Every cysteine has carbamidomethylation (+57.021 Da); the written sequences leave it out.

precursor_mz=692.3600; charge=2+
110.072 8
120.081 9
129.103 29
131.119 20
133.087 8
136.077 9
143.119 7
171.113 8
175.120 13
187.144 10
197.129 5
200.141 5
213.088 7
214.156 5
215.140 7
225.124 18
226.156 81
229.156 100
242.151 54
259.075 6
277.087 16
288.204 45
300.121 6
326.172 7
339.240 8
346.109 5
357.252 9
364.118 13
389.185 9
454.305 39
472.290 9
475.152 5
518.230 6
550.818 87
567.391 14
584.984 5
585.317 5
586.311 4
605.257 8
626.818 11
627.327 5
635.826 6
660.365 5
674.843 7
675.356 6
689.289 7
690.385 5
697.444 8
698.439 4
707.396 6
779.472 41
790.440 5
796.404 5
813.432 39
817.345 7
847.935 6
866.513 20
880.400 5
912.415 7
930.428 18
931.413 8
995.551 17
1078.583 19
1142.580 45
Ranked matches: {"LQM(+15.99)ESPDLPKPL": "90%"}
Modifications: oxidation on M3; Formula: C61H102N14O20S; Theoretical neutral mass: 1382.7116 Da; Mass error: -4.4 ppm; Explained intensity: 60%; Backbone bonds with an ion: 10 of 11; Protein's organism: Homo sapiens; Measured neutral mass: 1382.705 Da; Order taken from the database: P6-D7
Assignments: y2 at 229.156, y3 at 357.252, y4 at 454.305, y5 at 567.391, y7 at 779.472, y8 at 866.513, y9 at 995.551, y10 at 1142.580, y11(2+) at 635.826, b2 at 242.151, b3 at 389.185, b4 at 518.230, b5 at 605.257, b7 at 817.345, b8 at 930.428, b11(2+) at 626.818, y3-H2O at 339.240, y10-CH4SO at 1078.583, b2-NH3 at 225.124, b8-H2O at 912.415, a2 at 214.156, prec-CH4SO(2+) at 660.365, internal PD at 213.088, internal PK at 226.156, internal M(+15.99)E-H2O at 259.075, internal M(+15.99)E at 277.087, internal SPD at 300.121, internal PDL at 326.172, internal M(+15.99)ES-H2O at 346.109, internal M(+15.99)ES at 364.118

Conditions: Organism: Homo sapiens. Precursor fragmentation: HCD.